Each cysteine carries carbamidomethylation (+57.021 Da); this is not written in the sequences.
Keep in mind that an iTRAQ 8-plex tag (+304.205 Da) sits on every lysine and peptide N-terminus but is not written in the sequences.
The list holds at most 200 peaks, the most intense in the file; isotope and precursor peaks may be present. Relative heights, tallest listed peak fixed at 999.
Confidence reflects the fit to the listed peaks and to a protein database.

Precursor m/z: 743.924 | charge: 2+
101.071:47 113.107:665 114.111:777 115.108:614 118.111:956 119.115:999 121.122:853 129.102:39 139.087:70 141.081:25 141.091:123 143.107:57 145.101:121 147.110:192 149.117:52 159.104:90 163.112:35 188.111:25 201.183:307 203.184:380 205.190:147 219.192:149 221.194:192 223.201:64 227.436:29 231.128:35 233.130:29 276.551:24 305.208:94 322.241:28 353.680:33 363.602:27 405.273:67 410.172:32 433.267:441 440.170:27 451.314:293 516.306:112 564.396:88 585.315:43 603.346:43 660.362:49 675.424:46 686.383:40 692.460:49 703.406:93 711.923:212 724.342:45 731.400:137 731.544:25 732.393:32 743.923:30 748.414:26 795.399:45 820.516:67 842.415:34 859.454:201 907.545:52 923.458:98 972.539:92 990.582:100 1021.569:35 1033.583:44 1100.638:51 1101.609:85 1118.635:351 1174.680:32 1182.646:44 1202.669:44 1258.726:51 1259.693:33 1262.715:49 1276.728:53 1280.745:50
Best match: QM(ox)SGAQIK (confident, 99%)
PTMs: oxidation on M2
Theoretical neutral mass: 1485.8435 Da
Backbone bonds with an ion: 7 of 7
Measured neutral mass: 1485.833 Da
Order not shown by the fragments: none
Identified fragments: imm(Q) 101.071 | reporter ion 113.107 | reporter ion 114.111 | reporter ion 115.108 | reporter ion 118.111 | reporter ion 119.115 | reporter ion 121.122 | tag ion 305.208 | a1 405.273 | b1 433.267 | y1 451.314 | b2-CH4SO 516.306 | y2 564.396 | b4-CH4SO 660.362 | y3-NH3 675.424 | y3 692.460 | precursor-CH4SO^2 711.923 | b4 724.342 | b5-CH4SO 731.400 | precursor^2 743.923 | b5 795.399 | y5 820.516 | b6-CH4SO 859.454 | y6 907.545 | b6 923.458 | b7-CH4SO 972.539 | y7-CH4SO 990.582

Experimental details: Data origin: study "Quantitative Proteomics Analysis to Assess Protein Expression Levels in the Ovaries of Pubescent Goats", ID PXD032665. The sample under study is from Capra hircus. Recorded for this sample: strain: Anhui white goat; material: ovary; itraq mix: prepubertal and pubertal ovaries. Protease used: trypsin. What were the spectra measured on? Q Exactive HF.